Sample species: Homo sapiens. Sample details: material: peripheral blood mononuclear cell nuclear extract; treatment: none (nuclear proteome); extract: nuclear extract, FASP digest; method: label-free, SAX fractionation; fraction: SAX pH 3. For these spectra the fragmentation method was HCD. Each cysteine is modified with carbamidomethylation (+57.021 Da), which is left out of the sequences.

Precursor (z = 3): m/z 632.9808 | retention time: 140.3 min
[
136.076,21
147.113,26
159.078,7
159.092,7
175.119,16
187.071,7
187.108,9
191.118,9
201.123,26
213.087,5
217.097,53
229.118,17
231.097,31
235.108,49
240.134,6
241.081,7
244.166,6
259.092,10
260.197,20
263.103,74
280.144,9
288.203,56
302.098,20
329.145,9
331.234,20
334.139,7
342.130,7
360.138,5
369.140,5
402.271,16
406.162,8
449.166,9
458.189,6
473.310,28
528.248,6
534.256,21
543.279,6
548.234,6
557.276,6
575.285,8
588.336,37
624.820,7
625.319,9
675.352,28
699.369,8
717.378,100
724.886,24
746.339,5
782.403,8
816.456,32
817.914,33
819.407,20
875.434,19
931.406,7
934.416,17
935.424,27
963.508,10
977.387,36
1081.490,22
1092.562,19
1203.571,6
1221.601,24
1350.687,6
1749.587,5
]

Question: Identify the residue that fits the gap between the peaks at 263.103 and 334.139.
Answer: Gap: 71.036 | Match: alanine (A) | Residue mass: 71.037

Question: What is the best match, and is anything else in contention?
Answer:
1) FDADVKEEFVEDAAALK, 0.99

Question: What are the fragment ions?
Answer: y7 at 717.38, b2 at 263.10, a2 at 235.11, y6 at 588.34, y15^2 at 817.91, y8 at 816.46, internal EE-CO at 231.10, y12^2 at 675.35, y5 at 473.31, internal VE-CO at 201.12, y1 at 147.11, y13^2 at 724.89, y11 at 1221.60, b9 at 1081.49, internal KEEF at 534.26, y2 at 260.20, y3 at 331.23, internal DAD at 302.10, y10 at 1092.56, y16^2 at 875.43, internal VE at 229.12, b8 at 934.42, y4 at 402.27, internal EE at 259.09, y9 at 963.51, b4 at 449.17, internal DAAA at 329.15, y14^2 at 782.40, y7-H2O at 699.37, internal EEF at 406.16, b3 at 334.14, internal DA at 187.07, internal DA-CO at 159.08, internal EE-H2O at 241.08, b5 at 548.23

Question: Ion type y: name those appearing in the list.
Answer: y1, y2, y3, y4, y5, y6, y7, y8, y9, y10, y11, y12, y13, y14, y15 and y16.

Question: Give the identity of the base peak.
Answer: m/z 717.378: y7, the last 7 residues (EDAAALK), charge 1+.

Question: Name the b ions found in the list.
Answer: b2, b3, b4, b5, b8 and b9.

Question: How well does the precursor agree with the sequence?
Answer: Compared with the calculated m/z (632.9790), the error amounts to +2.8 ppm.